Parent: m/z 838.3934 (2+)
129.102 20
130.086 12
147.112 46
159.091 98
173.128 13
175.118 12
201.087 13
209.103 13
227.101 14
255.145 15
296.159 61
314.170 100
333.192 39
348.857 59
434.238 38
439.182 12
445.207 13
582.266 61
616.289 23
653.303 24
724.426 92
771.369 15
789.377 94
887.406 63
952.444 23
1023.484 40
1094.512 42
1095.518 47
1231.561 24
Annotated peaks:
147.11  y1 +K
333.19  y2 +W
434.24  y3 +T
789.38  y6 +PEE
952.44  y7 +Y
1023.48  y8 +A
1094.51  y9 +A
1231.56  y10 +H
616.29  y10++
201.09  b2 +(+42.01)-AS
314.17  b3 +L
445.21  b4 +M
582.27  b5 +H
653.30  b6 +A
887.41  b8 +AY
129.10  y1-H2O
130.09  y1-NH3
771.37  y6-H2O
296.16  b3-H2O
209.10  HA internal
227.10  PE internal
159.09  immonium W
1095.52  y9 iso1
Candidate sequences:
* (+42.01)-ASLMHAAYPEETWK [99%]
Chemical formula: C76H110N18O23S; Calculated mass: 1674.7712 Da; Error: +0.6 ppm; Share of listed intensity explained: 82%; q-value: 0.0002; Observed mass: 1674.772 Da

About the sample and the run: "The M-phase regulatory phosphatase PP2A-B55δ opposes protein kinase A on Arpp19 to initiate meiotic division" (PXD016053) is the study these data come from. Sample organism: Xenopus laevis. The study asks which phosphatase dephosphorylates Arpp19 at serine 109 to release Xenopus oocytes from prophase arrest in response to progesterone, and identifies PP2A-B55δ. Proteomic analysis by LC-MS/MS was used in support of this work. Protein digestion was performed with trypsin. MS/MS acquired on Q Exactive Plus.